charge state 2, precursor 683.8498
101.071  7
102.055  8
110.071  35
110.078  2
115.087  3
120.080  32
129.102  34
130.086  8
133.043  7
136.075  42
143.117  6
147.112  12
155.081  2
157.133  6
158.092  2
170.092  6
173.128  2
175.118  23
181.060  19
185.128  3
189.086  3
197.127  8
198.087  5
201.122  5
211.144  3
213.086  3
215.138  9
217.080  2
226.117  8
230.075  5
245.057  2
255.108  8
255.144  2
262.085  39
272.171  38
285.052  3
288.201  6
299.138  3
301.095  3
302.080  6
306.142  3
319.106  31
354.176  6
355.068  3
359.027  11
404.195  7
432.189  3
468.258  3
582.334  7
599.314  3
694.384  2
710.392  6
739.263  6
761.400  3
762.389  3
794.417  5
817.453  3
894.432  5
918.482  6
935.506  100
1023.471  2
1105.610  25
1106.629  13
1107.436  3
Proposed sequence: NM(ox)GLPQQFFLR, high, 99%
Matched intensity: 50%; Cleavages seen: 7 of 10; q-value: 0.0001; Measured neutral mass: 1365.685 Da; Order not shown by the fragments: N1-M2, P5-Q6
Assignments: y1 +R at 175.118, y2 +L at 288.201, y4 +FF at 582.334, y5 +Q at 710.392, y7 +PQ at 935.506, y7²⁺ at 468.258, y9 +GL at 1105.610, b2 +NM(ox) at 262.085, b3 +G at 319.106, b4 +L at 432.189, y1-NH3 at 158.092, y7-NH3 at 918.482, b2-CH4SO at 198.087, b2-NH3 at 245.057, b3-CH4SO at 255.108, b3-H2O at 301.095, b3-NH3 at 302.080, a4 at 404.195, internal-LP at 211.144, internal-PQ at 226.117, internal-PQQ at 354.176, internal-PQQFFL at 761.400, immonium Q at 101.071, immonium F at 120.080

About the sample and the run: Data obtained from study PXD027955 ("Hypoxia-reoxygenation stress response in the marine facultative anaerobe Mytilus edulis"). Species of origin: Mytilus edulis. The study tests how isolated mitochondria of the blue mussel respond to acute hypoxia-reoxygenation stress (10 min anoxia then 15 min reoxygenation) compared with normoxic controls. Enriched mitochondrial phosphoproteins were analysed by label-free LC-MS/MS in five biological replicates per condition. Recorded for this sample: material: digestive gland mitochondria; extract: phosphoprotein enrichment; treatment: hypoxia-reoxygenation (10 min anoxia, 15 min reoxygenation). The sample was digested using trypsin. The data come from Q Exactive.